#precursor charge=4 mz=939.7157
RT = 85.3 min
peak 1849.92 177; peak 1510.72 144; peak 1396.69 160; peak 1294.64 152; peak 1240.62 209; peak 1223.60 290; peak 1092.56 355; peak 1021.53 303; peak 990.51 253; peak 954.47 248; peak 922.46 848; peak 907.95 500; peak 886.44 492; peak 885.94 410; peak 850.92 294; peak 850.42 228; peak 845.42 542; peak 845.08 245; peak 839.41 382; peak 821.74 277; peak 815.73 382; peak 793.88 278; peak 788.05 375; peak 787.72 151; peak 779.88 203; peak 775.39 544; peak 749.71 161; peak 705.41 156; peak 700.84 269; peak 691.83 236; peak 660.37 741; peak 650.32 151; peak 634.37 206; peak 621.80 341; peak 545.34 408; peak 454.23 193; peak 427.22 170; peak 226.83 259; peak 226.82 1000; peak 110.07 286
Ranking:
- [TMTpro]-SLEANNGHDGTWIAHPGLADTAMAVFN[Deamidated]DILGSR (near certain)
Elemental formula: C157[13C]7H252N44[15N]2O53S
Theoretical neutral mass: 3754.8334 Da
Precursor mass error: +0.1 ppm
Matched intensity: 73%
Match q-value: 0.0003
Observed mass: 3754.834 Da
Order taken from the database: S1-E3, N5-G7, H8-D9, P16-A19, I29-R33
Marked peaks: 922.46 -> y_8+; 660.37 -> y_6+; 775.39 -> y_7+; 845.42 -> b_22+++ iso1; 886.44 -> b_14++ iso1; 885.94 -> b_14++; 545.34 -> y_5+; 839.41 -> y_16-NH3++; 788.05 -> b_20+++ iso1; 1092.56 -> y_10+; 621.80 -> b_9++; 1021.53 -> y_9+; 850.92 -> b_13++ iso1; 1223.60 -> y_11+; 110.07 -> H immonium; 793.88 -> b_12++; 700.84 -> b_11++; 990.51 -> b_7+; 954.47 -> b_15++; 845.08 -> b_22+++; 691.83 -> b_11-H2O++; 850.42 -> b_13++; 634.37 -> b_3+; 454.23 -> int PGLAD; 705.41 -> b_4+; 1294.64 -> y_12+; 650.32 -> b_10++; 787.72 -> b_20+++; 1510.72 -> y_14+

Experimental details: Protease for the digest: trypsin. MS instrument: Orbitrap Fusion Lumos.